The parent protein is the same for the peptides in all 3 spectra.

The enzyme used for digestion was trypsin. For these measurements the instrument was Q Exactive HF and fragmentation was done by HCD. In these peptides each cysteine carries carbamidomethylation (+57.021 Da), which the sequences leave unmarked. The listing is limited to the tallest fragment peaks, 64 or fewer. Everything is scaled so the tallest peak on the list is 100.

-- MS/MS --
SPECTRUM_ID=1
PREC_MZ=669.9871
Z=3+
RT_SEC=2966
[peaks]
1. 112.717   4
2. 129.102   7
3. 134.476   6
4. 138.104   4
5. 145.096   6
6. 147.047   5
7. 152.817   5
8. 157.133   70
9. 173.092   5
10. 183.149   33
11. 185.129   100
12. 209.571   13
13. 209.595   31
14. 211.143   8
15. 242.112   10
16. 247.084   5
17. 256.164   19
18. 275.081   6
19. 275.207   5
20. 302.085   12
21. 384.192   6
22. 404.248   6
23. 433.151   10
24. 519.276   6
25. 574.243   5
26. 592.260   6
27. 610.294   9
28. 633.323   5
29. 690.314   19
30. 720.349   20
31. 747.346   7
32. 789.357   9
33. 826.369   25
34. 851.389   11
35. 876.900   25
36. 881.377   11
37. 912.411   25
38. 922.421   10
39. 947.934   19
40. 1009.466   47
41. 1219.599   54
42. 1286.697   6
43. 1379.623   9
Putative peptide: IAATSANCPISAMSNDEKK
Confidence in the match: 0.99
Fragment ions: 275.207 (y2 +KK), 404.248 (y3 +E), 519.276 (y4 +D), 633.323 (y5 +N), 720.349 (y6 +S), 851.389 (y7 +M), 922.421 (y8 +A), 1009.466 (y9 +S), 1219.599 (y11 +PI), 610.294 (y11 2+), 1379.623 (y12 +C), 690.314 (y12 2+), 747.346 (y13 2+ +N), 826.369 (y15 2+ +SA), 876.900 (y16 2+ +T), 912.411 (y17 2+ +A), 947.934 (y18 2+ +A), 185.129 (b2 +IA), 256.164 (b3 +A), 789.357 (b8), 129.102 (y1-H2O), 157.133 (a2), 145.096 (internal AT-CO), 173.092 (internal AT), 183.149 (internal PI-CO), 211.143 (internal PI), 247.084 (internal NC-CO), 275.081 (internal NC), 433.151 (internal SANC)

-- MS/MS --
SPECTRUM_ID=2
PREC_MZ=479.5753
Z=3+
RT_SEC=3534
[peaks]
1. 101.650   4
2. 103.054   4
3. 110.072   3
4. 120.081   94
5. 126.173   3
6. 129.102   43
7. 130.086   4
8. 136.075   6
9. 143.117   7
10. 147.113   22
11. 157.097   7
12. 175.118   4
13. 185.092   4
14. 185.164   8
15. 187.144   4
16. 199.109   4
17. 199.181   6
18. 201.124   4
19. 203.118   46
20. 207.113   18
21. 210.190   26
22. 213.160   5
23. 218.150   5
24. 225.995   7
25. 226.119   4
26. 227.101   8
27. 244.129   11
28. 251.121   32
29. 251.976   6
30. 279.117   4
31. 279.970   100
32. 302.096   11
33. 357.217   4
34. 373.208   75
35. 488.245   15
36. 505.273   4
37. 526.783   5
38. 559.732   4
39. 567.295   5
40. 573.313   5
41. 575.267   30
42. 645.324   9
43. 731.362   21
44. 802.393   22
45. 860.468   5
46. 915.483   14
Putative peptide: FMDKLAGVSDPEK
Confidence in the match: 0.99
Fragment ions: 147.113 (y1 +K), 373.208 (y3 +PE), 575.267 (y5 +SD), 731.362 (y7 +GV), 802.393 (y8 +A), 915.483 (y9 +L), 645.324 (y12 2+ +MDK), 279.117 (b2 +FM), 129.102 (y1-H2O), 130.086 (y1-NH3), 251.121 (a2), 157.097 (internal GV), 199.109 (internal PE-CO), 227.101 (internal PE), 244.129 (internal DK), 357.217 (internal DKL), 120.081 (F immonium)

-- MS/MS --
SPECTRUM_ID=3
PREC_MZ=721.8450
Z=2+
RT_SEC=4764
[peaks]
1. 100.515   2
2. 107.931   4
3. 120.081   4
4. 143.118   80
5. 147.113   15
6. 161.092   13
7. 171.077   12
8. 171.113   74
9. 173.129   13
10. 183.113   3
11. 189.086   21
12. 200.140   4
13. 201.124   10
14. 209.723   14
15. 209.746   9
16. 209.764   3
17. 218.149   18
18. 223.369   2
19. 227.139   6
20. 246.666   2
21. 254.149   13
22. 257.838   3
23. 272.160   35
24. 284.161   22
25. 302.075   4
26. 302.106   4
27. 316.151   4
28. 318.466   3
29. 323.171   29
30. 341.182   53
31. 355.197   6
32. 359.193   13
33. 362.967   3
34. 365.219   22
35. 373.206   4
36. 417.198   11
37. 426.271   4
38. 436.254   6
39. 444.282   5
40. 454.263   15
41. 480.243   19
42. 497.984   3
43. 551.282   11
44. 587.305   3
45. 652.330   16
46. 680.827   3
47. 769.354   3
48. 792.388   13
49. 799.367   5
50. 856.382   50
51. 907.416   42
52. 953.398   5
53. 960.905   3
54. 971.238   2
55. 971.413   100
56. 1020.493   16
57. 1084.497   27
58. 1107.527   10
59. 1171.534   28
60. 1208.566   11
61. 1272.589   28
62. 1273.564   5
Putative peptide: AVTSIDGM(+15.99)TADFAK
Confidence in the match: 0.99
Fragment ions: 147.113 (y1 +K), 218.149 (y2 +A), 365.219 (y3 +F), 480.243 (y4 +D), 551.282 (y5 +A), 652.330 (y6 +T), 799.367 (y7 +M(+15.99)), 856.382 (y8 +G), 971.413 (y9 +D), 1084.497 (y10 +I), 1171.534 (y11 +S), 1272.589 (y12 +T), 171.113 (b2 +AV), 272.160 (b3 +T), 359.193 (b4 +S), 587.305 (b6 +ID), 200.140 (y2-H2O), 201.124 (y2-NH3), 792.388 (y8-CH4SO), 907.416 (y9-CH4SO), 953.398 (y9-H2O), 1020.493 (y10-CH4SO), 1107.527 (y11-CH4SO), 254.149 (b3-H2O), 341.182 (b4-H2O), 454.263 (b5-H2O), 143.118 (a2), 161.092 (internal TS-CO), 171.077 (internal TS-H2O), 189.086 (internal TS), 316.151 (internal SID), 417.198 (internal TSID), 120.081 (F immonium)

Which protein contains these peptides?
GMP synthase [glutamine-hydrolyzing] (guaA, A0A3S6QRI0, Liquorilactobacillus hordei).

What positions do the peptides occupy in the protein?
IAATSANCPISAMSNDEKK (151-169), FMDKLAGVSDPEK (289-301), AVTSIDGMTADFAK (466-479).

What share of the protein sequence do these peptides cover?
The coverage comes to 46 of 517 residues, or 9%.